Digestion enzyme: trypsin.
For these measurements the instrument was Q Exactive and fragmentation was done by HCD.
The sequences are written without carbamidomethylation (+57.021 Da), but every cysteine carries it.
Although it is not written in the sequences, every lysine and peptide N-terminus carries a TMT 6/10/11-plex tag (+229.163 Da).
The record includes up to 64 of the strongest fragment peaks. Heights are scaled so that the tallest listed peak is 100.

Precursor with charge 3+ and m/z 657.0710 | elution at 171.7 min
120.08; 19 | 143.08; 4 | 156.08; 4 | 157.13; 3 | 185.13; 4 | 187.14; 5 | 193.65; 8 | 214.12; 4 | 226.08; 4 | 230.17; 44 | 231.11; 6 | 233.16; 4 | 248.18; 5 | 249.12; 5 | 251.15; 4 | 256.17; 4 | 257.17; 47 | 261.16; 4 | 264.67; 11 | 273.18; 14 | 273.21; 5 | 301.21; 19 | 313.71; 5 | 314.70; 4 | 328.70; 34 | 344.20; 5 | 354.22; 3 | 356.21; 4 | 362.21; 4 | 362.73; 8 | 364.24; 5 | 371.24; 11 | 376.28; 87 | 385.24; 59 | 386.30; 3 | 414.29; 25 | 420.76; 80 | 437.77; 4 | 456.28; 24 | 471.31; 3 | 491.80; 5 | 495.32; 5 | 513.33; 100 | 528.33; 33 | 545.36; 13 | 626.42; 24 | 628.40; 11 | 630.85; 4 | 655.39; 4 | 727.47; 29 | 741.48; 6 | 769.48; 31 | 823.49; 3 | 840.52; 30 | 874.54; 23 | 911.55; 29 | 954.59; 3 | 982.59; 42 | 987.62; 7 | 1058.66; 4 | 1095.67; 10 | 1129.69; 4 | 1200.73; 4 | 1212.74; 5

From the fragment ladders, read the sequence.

Neutral precursor mass: 1968.191 Da, from m/z 657.0710 at charge 3+.

y fragments, read from the C-terminus, starting with one water and one proton (19.018):
y1 376.28: +357.26 = K(+229.16)
y2 513.33: +137.05 = H
y3 626.42: +113.09 = L/I
y4 727.47: +101.05 = T
y5 874.54: +147.07 = F
y6 987.62: +113.08 = L/I
y7 1058.66: +71.04 = A
y8 1129.69: +71.03 = A
y9 1200.73: +71.04 = A
MH+ - last y ion: 768.47 = a gap that this step does not resolve

Stepping through the b ions from the N-terminus, beginning from a proton (1.007):
b1 301.21: +300.20 = A with the terminal +229.16
b2 414.29: +113.08 = L/I
b3 528.33: +114.04 = N
b5 769.48: +241.15 = a gap that fits L/I + Q (order open)
b6 840.52: +71.04 = A
b7 911.55: +71.03 = A
b8 982.59: +71.04 = A
b9 1095.67: +113.08 = L/I

These steps get as far as ALN(241.15 Da)AAALFTLHK, leaving the gaps open. I and L are not distinguished.

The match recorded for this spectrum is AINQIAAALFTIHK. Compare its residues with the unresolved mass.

QI accounts for the 241.15 gap (calc. 241.143).
The whole peptide comes to 1968.193 Da, against 1968.191 measured.

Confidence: 99%
Marked peaks:
  376.28 y1
  513.33 y2
  257.17 y2^2
  626.42 y3
  313.71 y3^2
  727.47 y4
  364.24 y4^2
  874.54 y5
  437.77 y5^2
  987.62 y6
  1058.66 y7
  1129.69 y8
  1200.73 y9
  301.21 b1
  414.29 b2
  528.33 b3
  769.48 b5
  840.52 b6
  911.55 b7
  982.59 b8
  1095.67 b9
  495.32 y2-H2O
  823.49 b6-NH3
  273.21 a1
  386.30 a2
  741.48 a5
  954.59 a8
  143.08 int(AA)
  157.13 int(IA-CO)
  185.13 int(IA)
  214.12 int(AAA)
  231.11 int(FT-H2O)
  233.16 int(LF-CO)
  249.12 int(FT)
  251.15 int(IH)
  256.17 int(IAA)
  261.16 int(LF)
  344.20 int(LFT-H2O)
  362.21 int(LFT)
  120.08 immonium F
  230.17 intact tag